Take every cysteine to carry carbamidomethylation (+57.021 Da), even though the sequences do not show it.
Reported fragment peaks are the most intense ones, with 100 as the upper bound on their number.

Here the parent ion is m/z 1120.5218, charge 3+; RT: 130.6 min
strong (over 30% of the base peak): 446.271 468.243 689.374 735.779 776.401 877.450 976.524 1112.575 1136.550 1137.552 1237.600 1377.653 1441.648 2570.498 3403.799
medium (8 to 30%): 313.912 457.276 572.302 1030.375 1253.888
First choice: LGTNVSPVCLAGTNDNYAAGM[+15.9949]TCVTSGWGLTR, 90%
Modified residues: oxidation on M21
Chemical formula: C140H223N41O49S3
Explained intensity: 73%
Neutral mass: 3358.544 Da
Order taken from the database: L1-S6, P7-A11, G12-A19, G20-M21, G27-W28, G29-R32
Annotated peaks:
- 446.271: y4
- 689.374: y6
- 776.401: y7
- 877.450: y8
- 976.524: y9
- 1136.550: y10
- 1237.600: y11
- 1441.648: y13
- 572.302: b6
- 1112.575: b11
- 1377.653: y13-CH4SO
- 468.243: b5-NH3
- 1137.552: y10 M+1

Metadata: This one is from Sparus aurata. Recorded for this sample: material: liver; trial: net handling; time: 45 days. Proteolysis was carried out with trypsin. Instrument | Q Exactive.